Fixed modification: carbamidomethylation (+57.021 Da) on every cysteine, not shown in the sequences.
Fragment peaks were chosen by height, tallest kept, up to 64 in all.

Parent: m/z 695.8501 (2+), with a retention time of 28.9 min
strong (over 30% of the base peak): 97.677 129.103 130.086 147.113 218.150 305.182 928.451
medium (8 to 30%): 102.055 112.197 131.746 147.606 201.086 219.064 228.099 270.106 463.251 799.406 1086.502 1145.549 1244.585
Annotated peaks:
  147.113 y1
  218.150 y2
  305.182 y3
  463.251 y5
  799.406 b9
  928.451 b10
  1244.585 b14
  129.103 y1-H2O
  130.086 y1-NH3
  201.086 int. EA
  102.055 immonium E
Best candidate: RGEATAAAAESASAK
Confidence: good
PTMs: none
Chemical formula: C55H95N19O23
Monoisotopic mass: 1389.6848 Da
Error: +0.6 ppm
Intensity explained: 73%
Cleavages seen: 5 of 14
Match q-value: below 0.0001
Taxon: Leishmania tarentolae
Order taken from the database: R1-A9, S11-A12

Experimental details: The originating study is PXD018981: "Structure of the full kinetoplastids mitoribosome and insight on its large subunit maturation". The study covers Leishmania tarentolae and Trypanosoma cruzi cruzi. The protein sample was treated with trypsin for digestion. Acquisition: HCD on Q Exactive.